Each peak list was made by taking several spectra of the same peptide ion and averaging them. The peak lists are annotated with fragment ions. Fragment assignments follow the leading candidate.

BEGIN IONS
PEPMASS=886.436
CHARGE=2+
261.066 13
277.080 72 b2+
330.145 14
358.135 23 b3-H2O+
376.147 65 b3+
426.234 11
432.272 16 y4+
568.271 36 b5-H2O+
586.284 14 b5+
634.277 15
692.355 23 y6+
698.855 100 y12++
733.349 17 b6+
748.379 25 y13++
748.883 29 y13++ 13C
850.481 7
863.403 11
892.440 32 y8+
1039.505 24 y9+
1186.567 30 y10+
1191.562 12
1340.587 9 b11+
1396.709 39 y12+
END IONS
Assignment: EM[Oxidation]VPLFFEAMEALTK
Confidence: 99%
Formula: C81H126N16O24S2 | Intensity explained: 87% | Bonds covered: 7 of 14

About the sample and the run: The biological source of the sample is Zea mays. Dissociation method: CID.